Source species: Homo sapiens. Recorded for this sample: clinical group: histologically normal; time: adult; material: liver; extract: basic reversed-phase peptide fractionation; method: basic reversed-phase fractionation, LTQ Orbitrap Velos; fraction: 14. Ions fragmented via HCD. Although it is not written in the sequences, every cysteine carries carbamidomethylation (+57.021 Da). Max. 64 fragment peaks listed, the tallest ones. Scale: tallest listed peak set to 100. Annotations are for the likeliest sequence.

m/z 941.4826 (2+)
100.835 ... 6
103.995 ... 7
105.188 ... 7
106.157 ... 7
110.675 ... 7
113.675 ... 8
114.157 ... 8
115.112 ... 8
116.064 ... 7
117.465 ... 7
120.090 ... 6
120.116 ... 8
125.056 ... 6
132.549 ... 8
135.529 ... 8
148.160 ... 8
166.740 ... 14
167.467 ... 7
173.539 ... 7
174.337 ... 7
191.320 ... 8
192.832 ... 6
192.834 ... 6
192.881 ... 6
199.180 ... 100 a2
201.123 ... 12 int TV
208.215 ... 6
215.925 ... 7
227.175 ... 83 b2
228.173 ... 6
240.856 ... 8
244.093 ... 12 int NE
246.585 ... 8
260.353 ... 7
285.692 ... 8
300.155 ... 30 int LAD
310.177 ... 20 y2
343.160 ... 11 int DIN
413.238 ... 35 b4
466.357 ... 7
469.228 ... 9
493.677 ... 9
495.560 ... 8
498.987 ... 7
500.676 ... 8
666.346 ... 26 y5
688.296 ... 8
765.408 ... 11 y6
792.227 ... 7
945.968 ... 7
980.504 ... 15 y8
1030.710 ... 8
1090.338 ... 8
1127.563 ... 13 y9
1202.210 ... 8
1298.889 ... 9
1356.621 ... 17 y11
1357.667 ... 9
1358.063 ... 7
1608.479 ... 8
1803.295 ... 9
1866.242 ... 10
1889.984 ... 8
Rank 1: LLADINDFNTVNEIYK (99%)
Elemental formula: C85H132N20O28; Monoisotopic mass: 1880.9520 Da; Precursor mass error: -0.7 ppm; Share of listed intensity explained: 50%; Protein match: 2-iminobutanoate/2-iminopropanoate deaminase (RIDA, P52758); Protein positions: 82-97; Precursor neutral mass: 1880.951 Da; Residues the ladder does not order: A3-D4, N6-D7, N9-T10, N12-I14, Y15-K16